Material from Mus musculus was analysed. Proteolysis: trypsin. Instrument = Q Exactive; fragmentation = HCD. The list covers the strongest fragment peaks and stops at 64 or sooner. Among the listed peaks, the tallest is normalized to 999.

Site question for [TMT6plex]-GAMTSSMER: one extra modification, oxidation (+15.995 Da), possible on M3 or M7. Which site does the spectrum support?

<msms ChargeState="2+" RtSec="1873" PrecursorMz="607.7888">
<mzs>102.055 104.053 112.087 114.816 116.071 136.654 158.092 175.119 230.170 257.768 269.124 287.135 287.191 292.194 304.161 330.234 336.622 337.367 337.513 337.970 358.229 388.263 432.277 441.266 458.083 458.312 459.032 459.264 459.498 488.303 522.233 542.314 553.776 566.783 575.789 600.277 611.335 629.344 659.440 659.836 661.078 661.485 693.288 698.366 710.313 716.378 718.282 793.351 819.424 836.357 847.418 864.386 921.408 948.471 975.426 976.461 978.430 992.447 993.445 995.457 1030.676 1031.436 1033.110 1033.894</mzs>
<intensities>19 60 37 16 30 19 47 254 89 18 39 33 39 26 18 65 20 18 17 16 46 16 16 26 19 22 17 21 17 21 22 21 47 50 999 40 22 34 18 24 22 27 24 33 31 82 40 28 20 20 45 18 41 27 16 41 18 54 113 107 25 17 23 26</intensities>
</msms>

Compatible with y(4) at 522.233 and y(6) at 710.313: M3. Not compatible: M7. The answer is M3, corresponding to [TMT6plex]-GAM[Oxidation]TSSMER.

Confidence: 0.99
Assigned peaks: [(175.119, "y(1)"), (304.161, "y(2)"), (522.233, "y(4)"), (710.313, "y(6)"), (287.191, "b(1)"), (358.229, "b(2)"), (158.092, "y(1)-NH3"), (287.135, "y(2)-NH3"), (693.288, "y(6)-NH3"), (793.351, "y(7)-CH4SO"), (864.386, "y(8)-CH4SO"), (441.266, "b(3)-CH4SO"), (542.314, "b(4)-CH4SO"), (629.344, "b(5)-CH4SO"), (716.378, "b(6)-CH4SO"), (847.418, "b(7)-CH4SO"), (976.461, "b(8)-CH4SO"), (330.234, "a(2)"), (575.789, "precursor-CH4SO 2+"), (102.055, "imm E"), (104.053, "imm M"), (112.087, "imm R-NH3"), (230.170, "cleaved tag")]